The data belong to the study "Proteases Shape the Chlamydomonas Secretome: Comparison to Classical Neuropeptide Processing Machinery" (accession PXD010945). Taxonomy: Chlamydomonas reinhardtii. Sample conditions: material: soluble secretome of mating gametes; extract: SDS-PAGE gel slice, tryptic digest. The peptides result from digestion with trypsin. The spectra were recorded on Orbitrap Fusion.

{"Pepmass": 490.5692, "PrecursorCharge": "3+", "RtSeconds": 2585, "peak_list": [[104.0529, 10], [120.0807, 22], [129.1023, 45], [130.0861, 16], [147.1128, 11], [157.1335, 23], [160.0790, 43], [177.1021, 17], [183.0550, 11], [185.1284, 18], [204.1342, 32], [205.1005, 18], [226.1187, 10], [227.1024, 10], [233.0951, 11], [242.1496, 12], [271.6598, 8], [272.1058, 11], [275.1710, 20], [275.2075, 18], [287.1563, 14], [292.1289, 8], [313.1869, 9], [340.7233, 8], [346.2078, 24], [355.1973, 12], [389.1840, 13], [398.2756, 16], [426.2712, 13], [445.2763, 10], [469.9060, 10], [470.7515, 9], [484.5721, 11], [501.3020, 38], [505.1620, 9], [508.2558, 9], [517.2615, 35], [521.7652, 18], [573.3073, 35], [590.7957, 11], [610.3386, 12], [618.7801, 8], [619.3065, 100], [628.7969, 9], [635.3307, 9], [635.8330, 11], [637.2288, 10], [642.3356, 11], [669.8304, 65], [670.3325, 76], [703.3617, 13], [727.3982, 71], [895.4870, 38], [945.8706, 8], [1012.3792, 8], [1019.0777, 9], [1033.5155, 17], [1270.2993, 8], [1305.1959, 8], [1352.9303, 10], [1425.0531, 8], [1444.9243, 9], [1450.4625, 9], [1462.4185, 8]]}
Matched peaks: 147.1128: y1 | 204.1342: y2 | 275.1710: y3 | 346.2078: y4 | 445.2763: y5 | 703.3617: y7 | 1033.5155: y10 | 517.2615: y10^2 | 590.7957: y11^2 | 619.3065: y12^2 | 669.8304: y13^2 | 233.0951: b2 | 129.1023: y1-18 | 130.0861: y1-17 | 508.2558: y10-18^2 | 272.1058: b3-18 | 205.1005: a2 | 242.1496: internal-VAA | 292.1289: internal-GFS | 104.0529: immonium M | 120.0807: immonium F | 670.3325: y13^2+i
Putative peptide: MTGFSDKEEVAAGK (0.99)
Modifications: none
Chemical formula: C62H100N16O23S
Calculated mass: 1468.6868 Da
Bond coverage: 10 of 13
Source protein: DJ-1/PfpI domain-containing protein (CHLRE_01g004900v5, A0A2K3E4Y8)
Protein positions: 156-169
Organism: Chlamydomonas reinhardtii
Order not shown by the fragments: S5-K7
Likely interfering peptide: LAAGLM(ox)PAPEPEKK [z=3] - 185.1284: b2 | 275.2075: y2 | 313.1869: b4 | 426.2712: b5 | 501.3020: y4 | 573.3073: b6 | 727.3982: y6 | 895.4870: y8